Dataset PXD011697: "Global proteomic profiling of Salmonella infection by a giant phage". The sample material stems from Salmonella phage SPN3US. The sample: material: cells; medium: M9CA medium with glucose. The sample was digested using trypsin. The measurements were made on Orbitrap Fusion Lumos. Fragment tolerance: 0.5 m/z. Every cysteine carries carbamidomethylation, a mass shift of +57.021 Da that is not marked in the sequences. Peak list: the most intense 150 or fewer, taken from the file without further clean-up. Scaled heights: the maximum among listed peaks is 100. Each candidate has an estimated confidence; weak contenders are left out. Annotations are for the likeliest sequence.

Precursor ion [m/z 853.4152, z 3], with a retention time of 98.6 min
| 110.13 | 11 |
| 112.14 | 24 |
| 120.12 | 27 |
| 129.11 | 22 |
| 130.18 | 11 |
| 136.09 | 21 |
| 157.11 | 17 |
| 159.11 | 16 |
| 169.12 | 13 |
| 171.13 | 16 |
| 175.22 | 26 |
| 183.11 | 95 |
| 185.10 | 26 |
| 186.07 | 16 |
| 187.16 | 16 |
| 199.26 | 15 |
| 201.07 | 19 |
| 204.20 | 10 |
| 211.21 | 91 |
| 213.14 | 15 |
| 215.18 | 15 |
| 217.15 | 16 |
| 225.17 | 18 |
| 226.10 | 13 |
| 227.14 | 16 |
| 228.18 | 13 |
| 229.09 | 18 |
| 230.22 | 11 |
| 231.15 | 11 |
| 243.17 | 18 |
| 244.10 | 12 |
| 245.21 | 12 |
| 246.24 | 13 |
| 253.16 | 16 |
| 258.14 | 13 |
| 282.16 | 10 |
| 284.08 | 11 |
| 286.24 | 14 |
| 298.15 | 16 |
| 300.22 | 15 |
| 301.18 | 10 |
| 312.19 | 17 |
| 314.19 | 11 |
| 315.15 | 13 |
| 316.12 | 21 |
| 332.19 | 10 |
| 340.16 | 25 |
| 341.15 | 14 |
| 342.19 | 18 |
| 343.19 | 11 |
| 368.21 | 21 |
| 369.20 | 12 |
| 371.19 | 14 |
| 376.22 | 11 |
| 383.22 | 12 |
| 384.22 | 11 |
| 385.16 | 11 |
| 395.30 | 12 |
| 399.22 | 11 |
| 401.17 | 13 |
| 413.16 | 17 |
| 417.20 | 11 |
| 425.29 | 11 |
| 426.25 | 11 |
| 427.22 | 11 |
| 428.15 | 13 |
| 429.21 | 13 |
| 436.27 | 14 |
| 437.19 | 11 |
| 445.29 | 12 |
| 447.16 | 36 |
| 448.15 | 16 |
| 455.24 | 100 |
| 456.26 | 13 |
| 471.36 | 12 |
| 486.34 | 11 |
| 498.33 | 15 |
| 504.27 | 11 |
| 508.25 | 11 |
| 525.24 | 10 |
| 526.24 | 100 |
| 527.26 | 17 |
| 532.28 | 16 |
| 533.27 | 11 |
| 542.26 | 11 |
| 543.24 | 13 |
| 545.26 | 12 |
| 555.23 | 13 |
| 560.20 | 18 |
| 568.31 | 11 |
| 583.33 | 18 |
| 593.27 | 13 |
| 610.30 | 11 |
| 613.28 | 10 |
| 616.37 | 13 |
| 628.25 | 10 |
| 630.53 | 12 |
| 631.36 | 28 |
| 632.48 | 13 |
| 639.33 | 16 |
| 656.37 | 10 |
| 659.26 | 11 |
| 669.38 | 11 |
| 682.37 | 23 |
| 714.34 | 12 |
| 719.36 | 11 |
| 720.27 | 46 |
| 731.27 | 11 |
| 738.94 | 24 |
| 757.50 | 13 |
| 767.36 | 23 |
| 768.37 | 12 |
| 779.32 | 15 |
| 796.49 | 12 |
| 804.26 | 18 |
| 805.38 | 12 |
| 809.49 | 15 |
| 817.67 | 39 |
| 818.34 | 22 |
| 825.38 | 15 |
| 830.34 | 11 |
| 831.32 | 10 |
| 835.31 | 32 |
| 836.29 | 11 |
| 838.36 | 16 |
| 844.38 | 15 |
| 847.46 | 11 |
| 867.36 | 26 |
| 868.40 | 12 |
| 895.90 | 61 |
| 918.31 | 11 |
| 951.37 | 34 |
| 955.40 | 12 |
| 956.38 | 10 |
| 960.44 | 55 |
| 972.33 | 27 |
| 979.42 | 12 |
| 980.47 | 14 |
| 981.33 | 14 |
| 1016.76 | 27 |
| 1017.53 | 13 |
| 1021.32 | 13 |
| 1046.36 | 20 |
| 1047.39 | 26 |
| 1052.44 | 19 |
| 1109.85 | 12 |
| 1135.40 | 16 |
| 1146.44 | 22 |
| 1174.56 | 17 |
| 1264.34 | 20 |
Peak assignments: 110.13 imm H, 112.14 a1, 120.12 imm F, 136.09 imm Y, 183.11 a2, 211.21 b2, 312.19 a3, 340.16 b3, 436.27 y3, 455.24 b4, 456.26 b4 iso1, 508.25 b5-H2O, 526.24 b5, 527.26 b5 iso1, 583.33 y4, 639.33 b6, 720.27 y5, 738.94 y11++, 767.36 y12++, 817.67 y13++, 825.38 b8, 835.31 y6, 836.29 y6 iso1, 867.36 y14++, 895.90 y15++, 955.40 y7-NH3, 960.44 y16++, 972.33 y7, 1135.40 y8, 1174.56 y20++
ID: [Delta:H(2)C(2)]-LAEDALEGVTGLVEYHDHFNRF
Match confidence: 0.90
Modified residues: an acetaldehyde adduct on the N-terminus
Theoretical neutral mass: 2557.2238 Da
Share of listed intensity explained: 37%
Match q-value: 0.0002
Observed mass: 2557.224 Da
Stretches of unproven order: L1-A2, L12-E14, N20-F22